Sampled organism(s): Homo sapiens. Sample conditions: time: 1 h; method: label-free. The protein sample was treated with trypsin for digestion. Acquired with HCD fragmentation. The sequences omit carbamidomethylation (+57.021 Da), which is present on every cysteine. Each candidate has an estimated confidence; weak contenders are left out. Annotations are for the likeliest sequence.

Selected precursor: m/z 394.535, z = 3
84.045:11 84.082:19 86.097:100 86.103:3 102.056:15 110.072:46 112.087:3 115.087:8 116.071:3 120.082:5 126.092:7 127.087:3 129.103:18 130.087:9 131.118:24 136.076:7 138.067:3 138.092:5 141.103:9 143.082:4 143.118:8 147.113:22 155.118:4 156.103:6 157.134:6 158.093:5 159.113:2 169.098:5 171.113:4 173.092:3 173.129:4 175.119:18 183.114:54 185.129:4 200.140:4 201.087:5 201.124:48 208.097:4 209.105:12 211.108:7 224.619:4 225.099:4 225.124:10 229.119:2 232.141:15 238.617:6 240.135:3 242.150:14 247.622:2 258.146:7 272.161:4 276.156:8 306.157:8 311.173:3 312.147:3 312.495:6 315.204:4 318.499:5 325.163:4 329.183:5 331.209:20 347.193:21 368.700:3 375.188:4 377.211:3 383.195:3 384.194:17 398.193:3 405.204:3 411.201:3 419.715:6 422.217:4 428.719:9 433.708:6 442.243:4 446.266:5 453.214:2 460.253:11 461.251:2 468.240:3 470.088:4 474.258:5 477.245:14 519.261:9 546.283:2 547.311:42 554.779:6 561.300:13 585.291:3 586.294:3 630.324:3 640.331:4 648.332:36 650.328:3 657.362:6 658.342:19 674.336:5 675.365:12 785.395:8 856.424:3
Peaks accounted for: y1 +R (175.119) | y2 +G (232.141) | y3 +V (331.209) | y4 +E (460.253) | y5 +T (561.300) | y6 +S (648.332) | y7 +H (785.395) | y8 +A (856.424) | y8++ (428.719) | y9++ +P (477.245) | y9+++ (318.499) | b2 +EV (229.119) | y1-NH3 (158.093) | y4-H2O (442.243) | y6-H2O (630.324) | y7-H2O++ (384.194) | y8-H2O++ (419.715) | y9-H2O++ (468.240) | b2-H2O (211.108) | a1 (102.056) | a2 (201.124) | int. PAH (306.157) | imm. E-H2O (84.045) | imm. H (110.072) | imm. R-NH3 (112.087)
Proposed sequence: EVPAHSTEVGR - high
PTMs: none
Share of listed intensity explained: 34%
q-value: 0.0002
Taxon: Homo sapiens
Measured neutral mass: 1180.583 Da
Stretches of unproven order: E1-V2